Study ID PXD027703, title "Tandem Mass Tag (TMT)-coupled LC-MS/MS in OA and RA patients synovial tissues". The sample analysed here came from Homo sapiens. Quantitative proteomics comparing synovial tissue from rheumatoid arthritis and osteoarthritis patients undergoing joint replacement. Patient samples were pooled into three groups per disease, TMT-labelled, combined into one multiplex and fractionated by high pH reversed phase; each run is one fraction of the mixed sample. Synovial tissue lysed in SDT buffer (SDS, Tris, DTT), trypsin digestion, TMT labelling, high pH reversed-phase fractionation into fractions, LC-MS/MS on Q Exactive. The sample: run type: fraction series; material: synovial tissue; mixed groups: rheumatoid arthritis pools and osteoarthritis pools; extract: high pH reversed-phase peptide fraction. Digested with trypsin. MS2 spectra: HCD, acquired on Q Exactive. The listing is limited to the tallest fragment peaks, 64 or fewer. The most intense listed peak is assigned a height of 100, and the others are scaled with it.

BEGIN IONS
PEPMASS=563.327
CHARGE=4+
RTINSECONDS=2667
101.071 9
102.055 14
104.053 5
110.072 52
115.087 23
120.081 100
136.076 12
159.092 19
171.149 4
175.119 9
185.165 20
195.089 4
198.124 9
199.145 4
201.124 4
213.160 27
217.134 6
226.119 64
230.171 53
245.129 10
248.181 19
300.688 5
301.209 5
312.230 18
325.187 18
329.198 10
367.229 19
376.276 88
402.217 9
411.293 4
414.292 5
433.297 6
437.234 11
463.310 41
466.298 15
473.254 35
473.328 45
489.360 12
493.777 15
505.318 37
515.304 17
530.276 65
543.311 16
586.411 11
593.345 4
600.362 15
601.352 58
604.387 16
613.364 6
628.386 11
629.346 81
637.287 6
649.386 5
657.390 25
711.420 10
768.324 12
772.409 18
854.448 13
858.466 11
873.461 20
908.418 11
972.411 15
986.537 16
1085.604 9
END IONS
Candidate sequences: {"[TMT6plex]-AGDGVPQVIVVLTDGHSK[TMT6plex]": "99%"}
Modifications: a TMT 6/10/11-plex tag on the N-terminus and a TMT 6/10/11-plex tag on K18
Theoretical neutral mass: 2249.2785 Da
Matched intensity: 63%
Source protein: Collagen alpha-3(VI) chain (COL6A3, P12111)
Observed mass: 2249.279 Da
Assignments:
m/z 376.276: y1
m/z 629.346: b5
m/z 530.276: b4
m/z 226.119: internal PQ
m/z 601.352: a5
m/z 230.171: intact tag
m/z 110.072: imm. H
m/z 463.310: y2
m/z 473.254: b3
m/z 213.160: internal VI
m/z 657.390: y4
m/z 873.461: y6
m/z 185.165: internal VI-CO
m/z 312.230: internal VIV
m/z 772.409: y5
m/z 325.187: internal VPQ
m/z 986.537: y7
m/z 543.311: y8^2
m/z 600.362: y3
m/z 493.777: y7^2
m/z 854.448: b7
m/z 437.234: y6^2
m/z 329.198: y4^2
m/z 198.124: internal PQ-CO
m/z 101.071: imm. Q
m/z 1085.604: y8
m/z 300.688: y3^2
m/z 649.386: y10^2
m/z 301.209: b1
m/z 195.089: internal GH
m/z 411.293: internal VIVV
m/z 593.345: y15^3
m/z 199.145: internal VV
m/z 171.149: internal VV-CO